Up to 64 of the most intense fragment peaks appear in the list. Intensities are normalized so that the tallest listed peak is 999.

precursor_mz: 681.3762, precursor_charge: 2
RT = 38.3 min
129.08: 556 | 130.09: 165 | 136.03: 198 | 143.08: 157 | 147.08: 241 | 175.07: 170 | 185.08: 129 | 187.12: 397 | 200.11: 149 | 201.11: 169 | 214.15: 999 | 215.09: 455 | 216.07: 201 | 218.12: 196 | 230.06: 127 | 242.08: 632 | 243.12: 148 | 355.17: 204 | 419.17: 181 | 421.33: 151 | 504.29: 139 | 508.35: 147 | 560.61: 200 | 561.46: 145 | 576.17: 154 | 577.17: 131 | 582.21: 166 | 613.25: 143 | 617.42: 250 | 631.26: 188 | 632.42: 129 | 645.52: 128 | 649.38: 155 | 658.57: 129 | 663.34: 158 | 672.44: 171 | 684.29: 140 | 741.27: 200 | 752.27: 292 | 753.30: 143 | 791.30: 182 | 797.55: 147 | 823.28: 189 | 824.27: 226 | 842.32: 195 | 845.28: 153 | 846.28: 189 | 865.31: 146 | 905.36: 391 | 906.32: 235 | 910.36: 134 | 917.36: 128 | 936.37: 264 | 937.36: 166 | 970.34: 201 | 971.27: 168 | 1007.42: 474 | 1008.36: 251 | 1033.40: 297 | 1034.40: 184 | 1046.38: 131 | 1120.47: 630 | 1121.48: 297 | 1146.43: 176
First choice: [+57.0215]-ALLAANKEFEAK [0.60]; or anything else [0.40]
Neutral mass: 1360.738 Da
Fragment annotation:
- 129.08: b1 or y1-18
- 147.08: y1
- 200.11: y2-18
- 201.11: y2-17
- 214.15: a2
- 218.12: y2
- 242.08: b2
- 355.17: b3
- 504.29: y9^2+
- 617.42: y11^2+
- 672.44: parent-18^2+
- 865.31: y7
- 936.37: y8
- 937.36: y8 iso1
- 1007.42: y9
- 1008.36: y9 iso1
- 1120.47: y10
- 1121.48: y10 iso1

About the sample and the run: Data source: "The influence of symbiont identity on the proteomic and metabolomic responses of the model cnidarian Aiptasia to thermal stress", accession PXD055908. Source species: Exaiptasia diaphana. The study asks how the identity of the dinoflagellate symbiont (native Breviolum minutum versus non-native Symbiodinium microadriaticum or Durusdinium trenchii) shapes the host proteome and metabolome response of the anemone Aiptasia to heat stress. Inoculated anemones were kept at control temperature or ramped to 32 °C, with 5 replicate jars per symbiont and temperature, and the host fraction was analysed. For digestion, trypsin was used. MS2 spectra: HCD, acquired on Orbitrap Fusion Lumos. The fragment scans are low resolution (about ±0.5 m/z).